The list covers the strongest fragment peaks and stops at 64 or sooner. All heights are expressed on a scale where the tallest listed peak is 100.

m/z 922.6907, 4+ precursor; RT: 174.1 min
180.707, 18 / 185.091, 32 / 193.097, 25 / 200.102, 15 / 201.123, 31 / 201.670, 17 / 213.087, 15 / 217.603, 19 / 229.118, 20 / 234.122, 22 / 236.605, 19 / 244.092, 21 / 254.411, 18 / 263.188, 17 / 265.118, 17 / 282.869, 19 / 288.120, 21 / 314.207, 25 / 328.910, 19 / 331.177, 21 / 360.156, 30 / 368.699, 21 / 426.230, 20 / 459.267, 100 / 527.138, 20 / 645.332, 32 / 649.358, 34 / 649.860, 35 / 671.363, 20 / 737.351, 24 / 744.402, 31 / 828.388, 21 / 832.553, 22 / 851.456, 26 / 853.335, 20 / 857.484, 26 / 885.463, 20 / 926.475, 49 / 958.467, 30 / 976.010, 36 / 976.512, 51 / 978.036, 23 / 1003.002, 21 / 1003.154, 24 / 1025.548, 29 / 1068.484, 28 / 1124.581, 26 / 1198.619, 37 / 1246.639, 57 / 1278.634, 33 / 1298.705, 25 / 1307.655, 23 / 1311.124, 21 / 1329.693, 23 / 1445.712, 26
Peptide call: GYKEEGTTTTPFDM[Oxidation]VVM[Oxidation]NELDRFHLVADVANR [60%]
Precursor neutral mass: 3686.734 Da
Marked peaks:
180.707, 18 = n/a / 185.091, 32 = n/a / 193.097, 25 = a2 / 200.102, 15 = n/a / 201.123, 31 = n/a / 201.670, 17 = n/a / 213.087, 15 = n/a / 217.603, 19 = n/a / 229.118, 20 = n/a / 234.122, 22 = n/a / 236.605, 19 = n/a / 244.092, 21 = n/a / 254.411, 18 = n/a / 263.188, 17 = n/a / 265.118, 17 = n/a / 282.869, 19 = n/a / 288.120, 21 = int(EGT) / 314.207, 25 = n/a / 328.910, 19 = n/a / 331.177, 21 = b3-H2O / 360.156, 30 = int(PFD) / 368.699, 21 = n/a / 426.230, 20 = n/a / 459.267, 100 = y4 / 527.138, 20 = n/a / 645.332, 32 = y6 / 649.358, 34 = y11++ / 649.860, 35 = y11++ M+1 / 671.363, 20 = n/a / 737.351, 24 = n/a / 744.402, 31 = y7 / 828.388, 21 = n/a / 832.553, 22 = n/a / 851.456, 26 = n/a / 853.335, 20 = n/a / 857.484, 26 = y8 / 885.463, 20 = n/a / 926.475, 49 = y16-CH4SO++ / 958.467, 30 = y16++ / 976.010, 36 = n/a / 976.512, 51 = n/a / 978.036, 23 = n/a / 1003.002, 21 = n/a / 1003.154, 24 = n/a / 1025.548, 29 = n/a / 1068.484, 28 = b10 / 1124.581, 26 = y10-NH3 / 1198.619, 37 = n/a / 1246.639, 57 = n/a / 1278.634, 33 = n/a / 1298.705, 25 = n/a / 1307.655, 23 = n/a / 1311.124, 21 = n/a / 1329.693, 23 = n/a / 1445.712, 26 = n/a

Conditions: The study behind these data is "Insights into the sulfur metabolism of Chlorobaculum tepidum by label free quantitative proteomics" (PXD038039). Sample source (organism): Chlorobaculum tepidum TLS. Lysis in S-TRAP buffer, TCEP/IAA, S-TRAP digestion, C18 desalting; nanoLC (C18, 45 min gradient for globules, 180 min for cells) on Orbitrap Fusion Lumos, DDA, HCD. Recorded for this sample: material: whole cell lysate; time: 40 hours post incubation. Protease: trypsin. Fragmentation used: HCD.